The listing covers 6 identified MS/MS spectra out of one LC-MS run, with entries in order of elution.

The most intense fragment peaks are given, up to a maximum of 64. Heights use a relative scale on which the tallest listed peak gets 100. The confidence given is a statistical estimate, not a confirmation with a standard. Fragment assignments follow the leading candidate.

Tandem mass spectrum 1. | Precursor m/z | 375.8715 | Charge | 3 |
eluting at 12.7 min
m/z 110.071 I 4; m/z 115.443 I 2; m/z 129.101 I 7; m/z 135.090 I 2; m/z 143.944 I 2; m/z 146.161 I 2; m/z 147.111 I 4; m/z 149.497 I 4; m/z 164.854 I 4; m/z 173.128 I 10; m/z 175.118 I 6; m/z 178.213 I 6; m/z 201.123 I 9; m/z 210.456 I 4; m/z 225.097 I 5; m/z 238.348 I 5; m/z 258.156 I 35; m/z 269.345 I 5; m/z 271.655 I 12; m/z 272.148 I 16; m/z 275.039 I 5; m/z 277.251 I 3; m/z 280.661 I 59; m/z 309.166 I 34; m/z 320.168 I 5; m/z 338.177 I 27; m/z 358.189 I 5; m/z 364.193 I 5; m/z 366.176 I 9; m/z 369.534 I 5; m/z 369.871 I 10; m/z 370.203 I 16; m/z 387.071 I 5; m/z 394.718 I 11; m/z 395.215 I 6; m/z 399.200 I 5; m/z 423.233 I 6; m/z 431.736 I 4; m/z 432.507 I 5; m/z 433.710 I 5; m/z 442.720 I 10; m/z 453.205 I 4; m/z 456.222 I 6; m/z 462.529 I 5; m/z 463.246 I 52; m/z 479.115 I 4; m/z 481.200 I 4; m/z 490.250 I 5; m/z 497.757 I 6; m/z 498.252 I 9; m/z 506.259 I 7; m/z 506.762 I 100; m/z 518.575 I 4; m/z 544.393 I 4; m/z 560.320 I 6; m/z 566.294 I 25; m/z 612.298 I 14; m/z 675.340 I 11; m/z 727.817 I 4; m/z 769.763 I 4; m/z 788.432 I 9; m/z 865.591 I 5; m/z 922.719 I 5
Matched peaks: 147.111: y(1); 560.320: y(4); 280.661: y(4)^2; 675.340: y(5); 788.432: y(6); 394.718: y(6)^2; 463.246: y(7)^2; 309.166: y(7)^3; 506.762: y(8)^2; 201.123: b(2); 338.177: b(3); 566.294: b(5); 490.250: b(8)^2; 129.101: y(1)-H2O; 271.655: y(4)-H2O^2; 272.148: y(4)-NH3^2; 497.757: y(8)-H2O^2; 498.252: y(8)-NH3^2; 320.168: b(3)-H2O; 173.128: a(2); 369.871: prec-H2O^3; 370.203: prec-NH3^3; 225.097: int. SH; 366.176: int. HID; 110.071: H immonium
Proposed peptide: LSHIDQREK
Confidence: 99%

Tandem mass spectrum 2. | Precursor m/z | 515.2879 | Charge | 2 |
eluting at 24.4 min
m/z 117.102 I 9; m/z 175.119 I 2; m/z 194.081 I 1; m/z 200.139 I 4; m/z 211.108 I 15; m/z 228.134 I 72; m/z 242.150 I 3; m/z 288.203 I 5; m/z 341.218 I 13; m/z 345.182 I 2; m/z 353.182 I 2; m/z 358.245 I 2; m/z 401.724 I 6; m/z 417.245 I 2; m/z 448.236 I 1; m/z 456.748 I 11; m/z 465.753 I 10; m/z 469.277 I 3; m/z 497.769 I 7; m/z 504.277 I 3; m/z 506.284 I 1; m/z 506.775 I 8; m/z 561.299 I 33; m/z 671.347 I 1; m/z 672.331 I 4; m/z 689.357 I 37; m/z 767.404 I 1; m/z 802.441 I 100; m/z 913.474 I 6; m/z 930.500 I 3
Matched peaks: 175.119: y(1); 288.203: y(2); 417.245: y(3); 504.277: y(4); 561.299: y(5); 689.357: y(6); 345.182: y(6)^2; 802.441: y(7); 401.724: y(7)^2; 930.500: y(8); 465.753: y(8)^2; 228.134: b(2); 341.218: b(3); 469.277: b(4); 671.347: y(6)-H2O; 672.331: y(6)-NH3; 913.474: y(8)-NH3; 456.748: y(8)-H2O^2; 211.108: b(2)-NH3; 200.139: a(2); 506.284: prec-H2O^2; 506.775: prec-NH3^2; 242.150: int. QL
Proposed peptide: VQLQGSELR
Confidence: 99%

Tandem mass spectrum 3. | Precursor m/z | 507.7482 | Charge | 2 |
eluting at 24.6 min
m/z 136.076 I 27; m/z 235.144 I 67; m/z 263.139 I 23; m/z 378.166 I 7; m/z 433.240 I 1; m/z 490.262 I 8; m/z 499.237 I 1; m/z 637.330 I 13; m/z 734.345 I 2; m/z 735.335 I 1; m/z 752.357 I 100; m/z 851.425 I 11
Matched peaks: 433.240: y(4); 490.262: y(5); 637.330: y(6); 752.357: y(7); 851.425: y(8); 263.139: b(2); 378.166: b(3); 734.345: y(7)-H2O; 735.335: y(7)-NH3; 235.144: a(2); 499.237: prec-NH3^2; 136.076: Y immonium
Proposed peptide: YVDFGNTAK
Confidence: 99%

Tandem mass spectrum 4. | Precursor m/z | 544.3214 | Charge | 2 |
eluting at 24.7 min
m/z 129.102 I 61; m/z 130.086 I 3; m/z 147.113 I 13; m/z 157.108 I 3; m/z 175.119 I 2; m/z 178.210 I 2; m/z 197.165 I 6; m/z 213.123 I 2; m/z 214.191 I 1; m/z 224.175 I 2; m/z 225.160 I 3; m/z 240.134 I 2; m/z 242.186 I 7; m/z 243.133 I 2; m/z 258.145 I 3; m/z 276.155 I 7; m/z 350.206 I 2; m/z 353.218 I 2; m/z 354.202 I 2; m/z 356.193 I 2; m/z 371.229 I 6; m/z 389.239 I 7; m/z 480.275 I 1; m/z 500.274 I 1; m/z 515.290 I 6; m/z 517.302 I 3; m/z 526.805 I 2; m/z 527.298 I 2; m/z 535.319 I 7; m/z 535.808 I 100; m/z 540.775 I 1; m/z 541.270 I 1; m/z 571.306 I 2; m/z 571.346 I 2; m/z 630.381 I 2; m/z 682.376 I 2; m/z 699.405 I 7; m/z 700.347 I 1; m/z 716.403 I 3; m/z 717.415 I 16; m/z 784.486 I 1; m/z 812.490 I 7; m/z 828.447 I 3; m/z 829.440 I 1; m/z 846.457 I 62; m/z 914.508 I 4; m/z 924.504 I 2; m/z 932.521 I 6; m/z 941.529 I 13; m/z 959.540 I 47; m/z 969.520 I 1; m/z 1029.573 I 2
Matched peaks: 147.113: y(1); 276.155: y(2); 389.239: y(3); 517.302: y(4); 630.381: y(5); 717.415: y(6); 846.457: y(7); 959.540: y(8); 480.275: y(8)^2; 242.186: b(2); 371.229: b(3); 571.346: b(5); 699.405: b(6); 350.206: b(6)^2; 812.490: b(7); 941.529: b(8); 129.102: y(1)-H2O; 130.086: y(1)-NH3; 258.145: y(2)-H2O; 500.274: y(4)-NH3; 828.447: y(7)-H2O; 224.175: b(2)-H2O; 225.160: b(2)-NH3; 353.218: b(3)-H2O; 354.202: b(3)-NH3; 682.376: b(6)-NH3; 924.504: b(8)-NH3; 214.191: a(2); 535.319: prec-H2O^2; 535.808: prec-NH3^2; 243.133: int. IE
Proposed peptide: KIESLQLEK
Confidence: 99%

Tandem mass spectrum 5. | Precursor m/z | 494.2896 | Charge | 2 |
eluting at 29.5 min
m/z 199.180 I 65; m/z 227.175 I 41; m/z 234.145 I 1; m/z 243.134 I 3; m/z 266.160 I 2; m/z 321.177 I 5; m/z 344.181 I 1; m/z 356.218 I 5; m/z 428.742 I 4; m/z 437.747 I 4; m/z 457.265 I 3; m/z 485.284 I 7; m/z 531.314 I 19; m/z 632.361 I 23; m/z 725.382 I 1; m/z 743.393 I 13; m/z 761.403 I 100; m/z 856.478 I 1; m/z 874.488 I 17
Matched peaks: 234.145: y(2); 321.177: y(3); 531.314: y(5); 266.160: y(5)^2; 632.361: y(6); 761.403: y(7); 874.488: y(8); 437.747: y(8)^2; 227.175: b(2); 356.218: b(3); 457.265: b(4); 743.393: y(7)-H2O; 856.478: y(8)-H2O; 428.742: y(8)-H2O^2; 199.180: a(2); 485.284: prec-H2O^2; 243.134: int. LE; 344.181: int. LET
Proposed peptide: LLETPISSK
Confidence: 99%

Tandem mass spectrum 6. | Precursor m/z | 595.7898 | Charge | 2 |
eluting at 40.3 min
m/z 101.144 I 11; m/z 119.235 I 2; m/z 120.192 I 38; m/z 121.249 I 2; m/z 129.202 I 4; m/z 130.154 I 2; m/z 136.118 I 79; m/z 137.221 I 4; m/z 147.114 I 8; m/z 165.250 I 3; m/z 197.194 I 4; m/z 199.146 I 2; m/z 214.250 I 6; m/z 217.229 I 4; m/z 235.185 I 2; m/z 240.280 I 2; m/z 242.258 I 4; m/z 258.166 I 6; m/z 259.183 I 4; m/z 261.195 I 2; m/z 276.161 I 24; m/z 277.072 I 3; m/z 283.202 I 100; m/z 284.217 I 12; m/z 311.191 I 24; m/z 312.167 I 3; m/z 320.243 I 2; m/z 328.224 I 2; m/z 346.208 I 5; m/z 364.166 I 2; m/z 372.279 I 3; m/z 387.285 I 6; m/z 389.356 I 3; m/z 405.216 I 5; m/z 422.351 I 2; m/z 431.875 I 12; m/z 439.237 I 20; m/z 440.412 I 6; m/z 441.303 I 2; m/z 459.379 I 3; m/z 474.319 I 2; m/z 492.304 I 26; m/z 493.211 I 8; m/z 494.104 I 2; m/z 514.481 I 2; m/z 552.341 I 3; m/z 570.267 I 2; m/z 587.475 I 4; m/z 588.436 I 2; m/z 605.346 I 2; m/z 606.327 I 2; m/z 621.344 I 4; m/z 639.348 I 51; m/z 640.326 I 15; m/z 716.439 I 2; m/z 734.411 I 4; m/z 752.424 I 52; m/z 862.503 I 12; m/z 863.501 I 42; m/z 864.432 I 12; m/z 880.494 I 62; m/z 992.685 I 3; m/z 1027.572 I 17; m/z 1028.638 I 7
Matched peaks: 147.114: y(1); 276.161: y(2)
Proposed peptide: YFQIFSEEK
Confidence: 85%
Runners-up: anything else [15%]

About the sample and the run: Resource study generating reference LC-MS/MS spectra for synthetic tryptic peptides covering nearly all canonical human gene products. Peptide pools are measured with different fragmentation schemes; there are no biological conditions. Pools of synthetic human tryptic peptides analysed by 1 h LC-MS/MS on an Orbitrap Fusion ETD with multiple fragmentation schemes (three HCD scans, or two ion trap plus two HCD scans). Experimental condition: run type: standard. The method of fragmentation was HCD. Origin: chemical peptide synthesis.